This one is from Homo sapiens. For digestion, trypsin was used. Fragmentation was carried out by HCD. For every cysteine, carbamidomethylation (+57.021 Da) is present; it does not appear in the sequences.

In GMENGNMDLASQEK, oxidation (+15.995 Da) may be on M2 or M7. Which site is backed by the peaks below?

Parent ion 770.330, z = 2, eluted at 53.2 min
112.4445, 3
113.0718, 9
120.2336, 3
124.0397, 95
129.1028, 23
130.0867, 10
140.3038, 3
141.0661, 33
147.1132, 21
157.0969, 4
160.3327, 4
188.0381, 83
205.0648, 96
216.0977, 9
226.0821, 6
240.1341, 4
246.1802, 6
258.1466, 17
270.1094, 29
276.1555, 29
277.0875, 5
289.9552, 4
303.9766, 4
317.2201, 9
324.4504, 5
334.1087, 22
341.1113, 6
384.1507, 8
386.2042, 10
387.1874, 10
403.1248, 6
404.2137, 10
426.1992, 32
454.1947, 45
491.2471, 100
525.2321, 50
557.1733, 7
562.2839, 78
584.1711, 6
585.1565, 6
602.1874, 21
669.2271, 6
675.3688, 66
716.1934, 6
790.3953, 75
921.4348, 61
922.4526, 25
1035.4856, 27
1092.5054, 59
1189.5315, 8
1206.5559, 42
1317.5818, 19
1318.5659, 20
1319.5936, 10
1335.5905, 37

b2 at 205.0648, y8 at 921.4348 and y10 at 1092.5054 can be matched with the modification on M2, but not with it on M7. Assigned site M2: GM[Oxidation]ENGNMDLASQEK.

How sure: 99%
Fragment matches:
491.2471: y4
205.0648: b2
562.2839: y5
790.3953: y7
675.3688: y6
921.4348: y8
1092.5054: y10
1206.5559: y11
1335.5905: y12
141.0661: b2-CH4SO
276.1555: y2
270.1094: b3-CH4SO
1035.4856: y9
129.1028: y1-H2O
334.1087: b3
147.1132: y1
602.1874: b6-NH3
1318.5659: y12-NH3
1317.5818: y12-H2O
258.1466: y2-H2O
404.2137: y3
386.2042: y3-H2O
130.0867: y1-NH3
387.1874: y3-NH3
216.0977: SQ internal
1189.5315: y11-NH3
384.1507: b4-CH4SO
277.0875: M[Oxidation]E internal